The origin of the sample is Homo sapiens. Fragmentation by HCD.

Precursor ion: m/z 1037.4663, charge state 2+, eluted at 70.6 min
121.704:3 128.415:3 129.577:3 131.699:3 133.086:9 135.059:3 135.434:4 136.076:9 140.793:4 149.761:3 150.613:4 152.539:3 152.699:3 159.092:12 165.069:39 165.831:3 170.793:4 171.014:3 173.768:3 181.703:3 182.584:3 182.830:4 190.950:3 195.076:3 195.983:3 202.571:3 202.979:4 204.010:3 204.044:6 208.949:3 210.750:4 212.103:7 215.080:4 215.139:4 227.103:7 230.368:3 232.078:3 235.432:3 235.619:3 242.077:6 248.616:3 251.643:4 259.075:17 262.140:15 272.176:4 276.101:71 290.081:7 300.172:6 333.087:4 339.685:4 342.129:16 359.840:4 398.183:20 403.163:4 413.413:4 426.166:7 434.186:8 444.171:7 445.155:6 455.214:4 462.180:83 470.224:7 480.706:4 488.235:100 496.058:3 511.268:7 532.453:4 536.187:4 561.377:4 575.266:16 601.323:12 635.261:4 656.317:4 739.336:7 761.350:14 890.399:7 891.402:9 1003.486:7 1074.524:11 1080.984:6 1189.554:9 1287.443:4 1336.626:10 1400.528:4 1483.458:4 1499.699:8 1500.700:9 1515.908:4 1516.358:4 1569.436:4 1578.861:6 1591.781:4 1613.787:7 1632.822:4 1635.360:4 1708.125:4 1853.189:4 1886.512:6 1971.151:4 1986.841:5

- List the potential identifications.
  M[+15.9949]QWLYFDALEC[+57.0215]LPEDK [very strong, 99%]

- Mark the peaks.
  488.235 is y4+; 462.180 is b3+; 276.101 is b2+; 398.183 is b3-CH4SO+; 259.075 is b2-NH3+; 575.266 is b4+; 342.129 is PED internal; 262.140 is y2+; 761.350 is y6+; 601.323 is y5+; 159.092 is immonium W; 1074.524 is y9+; 1336.626 is y11+; 1189.554 is y10+; 891.402 is y14-NH3++; 136.076 is immonium Y; 1500.700 is y12+ 13C; 434.186 is a3+; 1499.699 is y12+; 212.103 is b2-CH4SO+; 426.166 is YFD internal; 290.081 is EC[+57.0215] internal; 511.268 is b4-CH4SO+; 444.171 is b3-H2O+; 470.224 is y4-H2O+; 227.103 is PE internal; 1003.486 is y8+; 890.399 is y7+; 445.155 is b3-NH3+; 300.172 is WL internal; 272.176 is WL-CO internal; 455.214 is LPED internal

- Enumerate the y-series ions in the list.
  y2, y4, y5, y6, y7, y8, y9, y10, y11 and y12.

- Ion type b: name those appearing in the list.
  b2, b3 and b4.